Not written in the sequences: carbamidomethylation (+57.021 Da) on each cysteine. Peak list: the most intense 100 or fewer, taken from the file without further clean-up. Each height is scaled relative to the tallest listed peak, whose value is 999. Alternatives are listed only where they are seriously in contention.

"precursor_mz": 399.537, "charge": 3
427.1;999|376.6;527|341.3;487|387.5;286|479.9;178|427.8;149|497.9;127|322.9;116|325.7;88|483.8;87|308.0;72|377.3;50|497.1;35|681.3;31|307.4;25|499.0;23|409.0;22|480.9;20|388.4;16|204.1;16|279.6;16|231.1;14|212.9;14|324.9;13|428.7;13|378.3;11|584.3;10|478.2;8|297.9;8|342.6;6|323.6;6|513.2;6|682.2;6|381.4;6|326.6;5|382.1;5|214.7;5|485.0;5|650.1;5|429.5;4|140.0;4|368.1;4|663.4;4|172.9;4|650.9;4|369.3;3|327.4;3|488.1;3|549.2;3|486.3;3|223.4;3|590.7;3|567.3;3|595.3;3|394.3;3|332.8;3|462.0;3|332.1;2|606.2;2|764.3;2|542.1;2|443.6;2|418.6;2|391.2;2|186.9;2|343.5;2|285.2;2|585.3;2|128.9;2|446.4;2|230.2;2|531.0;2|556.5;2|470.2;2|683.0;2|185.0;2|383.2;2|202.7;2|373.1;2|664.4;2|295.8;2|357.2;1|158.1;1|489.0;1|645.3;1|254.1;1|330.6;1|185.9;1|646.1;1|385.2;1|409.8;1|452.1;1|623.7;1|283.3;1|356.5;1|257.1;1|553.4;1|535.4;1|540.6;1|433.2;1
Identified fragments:
681.3	y7
341.3	y7²⁺
376.6	y8²⁺
427.1	y9²⁺
483.8	y10²⁺
322.9	y10³⁺
307.4	b6²⁺
497.1	b10²⁺
682.2	y7 isotope
Ranked matches: {"ETITAPAHGDGK": 0.99}
Molecular formula: C50H81N15O19
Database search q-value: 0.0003
Protein match: Elongation factor G (fusA, B2UMU2)
Residues: 507-518
Stretches of unproven order: E1-T2, A7-D10, G11-K12

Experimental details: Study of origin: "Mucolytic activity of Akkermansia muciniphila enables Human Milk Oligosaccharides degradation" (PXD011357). The sample comes from Akkermansia muciniphila ATCC BAA-835. The digesting enzyme was trypsin. Mass spectrometer: LTQ Orbitrap. Fragmentation method: CID. MS2 resolution: low (0.5 m/z tolerance).